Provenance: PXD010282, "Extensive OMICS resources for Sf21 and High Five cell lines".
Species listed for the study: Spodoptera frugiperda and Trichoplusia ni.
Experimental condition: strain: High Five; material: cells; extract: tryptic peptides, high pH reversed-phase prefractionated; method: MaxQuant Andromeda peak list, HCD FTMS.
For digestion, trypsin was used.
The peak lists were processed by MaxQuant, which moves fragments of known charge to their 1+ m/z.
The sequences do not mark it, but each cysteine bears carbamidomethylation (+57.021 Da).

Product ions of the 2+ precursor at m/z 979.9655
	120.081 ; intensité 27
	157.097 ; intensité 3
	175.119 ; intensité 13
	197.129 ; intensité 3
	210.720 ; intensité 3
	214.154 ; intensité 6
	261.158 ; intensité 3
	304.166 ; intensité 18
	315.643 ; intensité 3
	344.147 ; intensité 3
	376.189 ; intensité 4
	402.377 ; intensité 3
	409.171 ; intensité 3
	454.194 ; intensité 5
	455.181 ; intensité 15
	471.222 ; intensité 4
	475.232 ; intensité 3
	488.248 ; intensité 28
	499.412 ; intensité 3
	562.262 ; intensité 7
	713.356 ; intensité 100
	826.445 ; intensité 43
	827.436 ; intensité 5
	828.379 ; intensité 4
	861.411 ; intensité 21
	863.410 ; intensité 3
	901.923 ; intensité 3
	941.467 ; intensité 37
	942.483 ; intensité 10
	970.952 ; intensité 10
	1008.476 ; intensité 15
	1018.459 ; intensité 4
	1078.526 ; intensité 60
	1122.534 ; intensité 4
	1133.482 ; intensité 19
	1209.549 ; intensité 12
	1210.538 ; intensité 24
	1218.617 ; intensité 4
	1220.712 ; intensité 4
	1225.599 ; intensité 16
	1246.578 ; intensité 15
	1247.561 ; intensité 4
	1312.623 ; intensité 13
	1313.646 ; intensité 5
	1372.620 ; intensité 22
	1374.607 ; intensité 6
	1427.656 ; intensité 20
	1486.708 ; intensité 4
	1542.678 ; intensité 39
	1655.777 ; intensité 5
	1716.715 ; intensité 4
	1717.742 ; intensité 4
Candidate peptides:
- GVFLDDSFHDLPQPSER (99%)
Calculated monoisotopic mass: 1957.9170 Da
Precursor error: -0.3 ppm
Matched intensity: 70%
Backbone bonds with an ion: 13 of 16
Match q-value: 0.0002
Ion assignments:
- imm F, 120.081
- b2+, 157.097
- y1+, 175.119
- FL internal, 261.158
- b3+, 304.166
- LDD internal, 344.147
- FLD internal, 376.189
- y4-NH3+, 471.222
- y4+, 488.248
- y6+, 713.356
- y7+, 826.445
- b15++, 828.379
- y15++, 901.923
- y8+, 941.467
- precursor-H2O++, 970.952
- b9+, 1018.459
- y9+, 1078.526
- b10+, 1133.482
- y10+, 1225.599
- b11+, 1246.578
- y11+, 1312.623
- y12+, 1427.656
- y13+, 1542.678
- b15+, 1655.777